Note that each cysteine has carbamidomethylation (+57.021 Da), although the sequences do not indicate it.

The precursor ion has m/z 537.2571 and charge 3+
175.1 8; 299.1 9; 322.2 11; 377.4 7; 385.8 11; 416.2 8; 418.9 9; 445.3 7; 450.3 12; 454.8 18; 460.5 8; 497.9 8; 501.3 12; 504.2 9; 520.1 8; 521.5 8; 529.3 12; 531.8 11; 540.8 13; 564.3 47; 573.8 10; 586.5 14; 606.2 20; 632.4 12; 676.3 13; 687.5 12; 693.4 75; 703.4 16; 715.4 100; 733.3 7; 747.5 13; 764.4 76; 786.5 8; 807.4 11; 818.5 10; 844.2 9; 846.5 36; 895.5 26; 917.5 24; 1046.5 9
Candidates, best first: {"IRCVGEMAENQFR": 0.99}
PTMs: only the fixed ones
Mass error: -0.4 ppm
Matched intensity: 64%
Bonds covered: 9 of 12
Ions assigned: y1 175.1, y2 322.2, y3 450.3, a4 501.3, b4 529.3, y4 564.3, b5 586.5, y5-NH3 676.3, y5 693.4, b6 715.4, y6 764.4, b7 846.5, y7 895.5, b8 917.5, b9 1046.5

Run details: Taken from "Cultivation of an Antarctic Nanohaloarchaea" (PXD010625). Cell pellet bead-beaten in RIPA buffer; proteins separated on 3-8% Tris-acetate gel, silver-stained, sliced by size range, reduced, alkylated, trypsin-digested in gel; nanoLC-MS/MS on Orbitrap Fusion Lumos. Experimental condition: run type: fraction series; organism: Candidatus Nanohaloarchaeum antarcticus with Halorubrum lacusprofundi (enrichment co-culture); material: cells (whole cell protein extract); extract: SDS-PAGE gel slice, in-gel trypsin digest; fraction: gel slice 175-315 kDa. Enzyme used for proteolysis: trypsin. Instrument used: Orbitrap Fusion Lumos. MS2 resolution: low (0.5 m/z tolerance).